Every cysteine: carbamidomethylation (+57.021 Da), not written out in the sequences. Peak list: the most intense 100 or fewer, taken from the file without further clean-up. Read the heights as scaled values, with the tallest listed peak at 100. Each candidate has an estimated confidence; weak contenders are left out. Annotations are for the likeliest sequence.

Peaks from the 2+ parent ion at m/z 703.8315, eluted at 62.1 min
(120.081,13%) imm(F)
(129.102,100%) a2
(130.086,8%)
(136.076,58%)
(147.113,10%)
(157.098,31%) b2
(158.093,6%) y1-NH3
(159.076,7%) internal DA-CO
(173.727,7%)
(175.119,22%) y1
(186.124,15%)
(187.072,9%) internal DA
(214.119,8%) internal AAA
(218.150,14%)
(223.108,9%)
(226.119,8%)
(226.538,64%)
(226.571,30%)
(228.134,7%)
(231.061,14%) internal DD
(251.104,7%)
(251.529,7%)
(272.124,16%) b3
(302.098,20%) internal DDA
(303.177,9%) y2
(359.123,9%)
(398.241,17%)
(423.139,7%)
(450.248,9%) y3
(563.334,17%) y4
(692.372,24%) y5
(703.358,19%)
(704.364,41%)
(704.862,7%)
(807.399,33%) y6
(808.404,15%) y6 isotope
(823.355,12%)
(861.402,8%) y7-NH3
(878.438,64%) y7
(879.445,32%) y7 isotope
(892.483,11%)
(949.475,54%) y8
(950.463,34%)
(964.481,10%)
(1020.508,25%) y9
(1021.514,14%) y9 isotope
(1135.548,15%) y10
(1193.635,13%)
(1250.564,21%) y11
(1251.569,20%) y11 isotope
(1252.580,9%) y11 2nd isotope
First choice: GVDDAAADELFQR
Est. probability: 0.99
Modifications: none | Molecular formula: C59H91N17O23 | Error: +0.8 ppm | Bond coverage: 11 of 12 | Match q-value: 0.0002 | Precursor neutral mass: 1405.648 Da | Order taken from the database: G1-V2

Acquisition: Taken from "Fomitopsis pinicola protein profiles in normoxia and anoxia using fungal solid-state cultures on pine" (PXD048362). This one is from Fomitopsis pinicola. Proteolysis was carried out with trypsin. Measurements were performed with Orbitrap Exploris 480 as the instrument.